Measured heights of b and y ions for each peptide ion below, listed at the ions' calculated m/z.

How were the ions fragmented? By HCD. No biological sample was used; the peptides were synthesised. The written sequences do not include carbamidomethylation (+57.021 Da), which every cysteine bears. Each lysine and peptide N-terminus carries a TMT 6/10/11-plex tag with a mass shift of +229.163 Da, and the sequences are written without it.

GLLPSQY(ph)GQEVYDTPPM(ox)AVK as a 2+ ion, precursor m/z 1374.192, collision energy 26
287.19 3 b1+
376.28 50 y1+
400.28 19 b2+
475.34 9 y2+
513.36 100 b3+
546.38 9 y3+
610.41 2 b4+
697.44 4 b5+
790.47 9 y5+
825.50 8 b6+
887.52 80 y6+
1068.53 65 b7+
1103.60 12 y8+
1118.02 13 y17++
1125.55 3 b8+
1174.56 5 y18++
1253.61 5 b9+
1266.66 20 y9+
1382.66 9 b10+
1481.72 13 b11+
1494.77 4 y11+
1644.79 7 b12+
1679.85 34 y13+
1860.86 15 b14+

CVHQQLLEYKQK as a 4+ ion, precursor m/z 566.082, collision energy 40
313.67 46 b3++
376.28 94 y1+
377.70 90 b4++
390.20 82 b1+
431.30 30 y3++
441.73 58 b5++
489.27 100 b2+
498.27 15 b6++
504.33 56 y2+
512.83 45 y4++
577.35 52 y5++
626.33 77 b3+
633.89 72 y6++
690.44 56 y7++
754.47 16 y8++
818.50 8 y9++
861.59 7 y3+
1024.66 9 y4+
1266.78 7 y6+

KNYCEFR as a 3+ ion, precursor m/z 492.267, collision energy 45
175.12 100 y1+
294.22 9 b1++
322.19 85 y2+
351.24 40 b2++
432.77 24 b3++
451.23 9 y3+
512.79 15 b4++
577.31 6 b5++
587.43 3 b1+
611.26 13 y4+
701.47 3 b2+
774.32 10 y5+
864.53 2 b3+
888.37 14 y6+

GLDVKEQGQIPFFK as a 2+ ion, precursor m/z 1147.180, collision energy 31
287.19 2 b1+
376.28 23 y1+
400.28 4 b2+
515.30 22 b3+
523.34 15 y2+
614.37 6 b4+
670.41 2 y3+
707.41 9 b9++
763.95 18 b10++
767.47 100 y4+
812.48 2 b11++
840.50 7 y10++
880.55 12 y5+
886.01 8 b12++
890.03 39 y11++
947.55 5 y12++
959.55 8 b13++
971.63 9 b5+
1004.09 3 y13++
1008.61 3 y6+
1065.63 11 y7+
1100.67 16 b6+
1193.69 10 y8+
1228.73 12 b7+
1285.75 4 b8+
1322.73 8 y9+
1413.81 25 b9+
1526.89 41 b10+
1679.99 3 y10+
1771.02 3 b12+
1894.08 1 y12+
1918.08 3 b13+

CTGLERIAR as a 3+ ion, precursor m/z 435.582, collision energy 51
175.12 100 y1+
246.16 31 y2+
258.17 4 y4++
322.70 1 y5++
359.24 32 y3+
390.20 69 b1+
407.75 2 y7++
458.27 3 y8++
473.75 1 b6++
491.25 35 b2+
548.27 44 b3+
661.35 5 b4+
790.40 2 b5+

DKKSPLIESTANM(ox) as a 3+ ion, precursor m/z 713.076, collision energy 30
166.05 92 y1+
280.10 69 y2+
345.20 41 b1+
530.36 7 b3++
573.88 16 b4++
678.94 65 b6++
735.49 70 b7++
800.01 100 b8++
843.52 70 b9++
894.05 56 b10++
929.57 66 b11++
986.59 55 b12++
991.48 15 y9+

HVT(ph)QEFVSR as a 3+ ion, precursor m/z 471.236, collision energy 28
175.12 16 y1+
181.11 2 y3++
184.12 8 b1++
233.65 12 b2++
254.65 7 y4++
262.15 31 y2+
324.16 8 b3++
361.22 56 y3+
367.23 100 b1+
383.20 7 y6++
388.19 3 b4++
452.71 21 b5++
466.30 56 b2+
508.29 98 y4+
526.24 3 b6++
637.33 65 y5+
647.31 3 b3+
765.39 22 y6+
904.41 2 b5+

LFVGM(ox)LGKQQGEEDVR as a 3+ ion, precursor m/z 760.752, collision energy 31
175.12 8 y1+
274.19 100 y2+
343.25 9 b1+
389.21 3 y3+
490.32 5 b2+
518.26 3 y4+
589.39 5 b3+
646.41 2 b4+
660.91 3 b8++
687.86 2 y10++
704.32 2 y6+
724.94 3 b9++
744.40 2 y11++
788.97 3 b10++
793.45 1 b5+
832.38 1 y7+
846.43 3 y13++
882.00 3 b12++
895.97 2 y14++
946.52 3 b13++
960.44 1 y8+
969.50 6 y15++
1004.03 56 b14++
1053.57 3 b15++

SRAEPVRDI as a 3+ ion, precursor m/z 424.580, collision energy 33
132.10 7 y1+
237.16 24 b2++
247.13 10 y2+
272.67 6 b3++
300.18 20 y5++
317.20 3 b1+
337.20 100 b4++
385.72 14 b5++
403.23 9 y3+
435.26 33 b6++
599.35 99 y5+
728.39 6 y6+
799.43 9 y7+

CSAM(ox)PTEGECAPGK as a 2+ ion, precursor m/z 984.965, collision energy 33
376.28 11 y1+
390.20 21 b1+
433.30 3 y2+
477.23 17 b2+
530.35 100 y3+
548.27 37 b3+
601.39 17 y4+
637.82 4 y10++
695.31 35 b4+
711.33 2 y11++
761.42 17 y5+
890.46 4 y6+
893.41 2 b6+
947.48 26 y7+
1022.45 7 b7+
1076.52 7 y8+
1079.47 1 b8+
1177.57 4 y9+
1208.51 3 b9+
1274.62 33 y10+
1368.54 3 b10+
1421.66 2 y11+
1439.58 4 b11+
1579.73 1 y13+

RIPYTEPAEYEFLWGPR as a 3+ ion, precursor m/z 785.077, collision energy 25
175.12 9 y1+
272.17 6 y2+
298.71 2 b3++
329.19 18 y3+
380.24 3 b4++
386.27 3 b1+
430.76 9 b5++
495.28 100 b6++
499.36 2 b2+
515.27 17 y4+
534.27 2 y8++
543.81 11 b7++
579.33 24 b8++
628.36 9 y5+
643.85 47 b9++
682.84 32 y11++
725.38 22 b10++
775.42 30 y6+
789.90 27 b11++
860.52 6 b5+
863.44 14 b12++
904.47 20 y7+
919.98 21 b13++
989.56 34 b6+
1013.02 12 b14++
1041.53 9 b15++
1067.53 26 y8+
1157.65 4 b8+
1196.57 15 y9+
1267.61 10 y10+
1364.66 41 y11+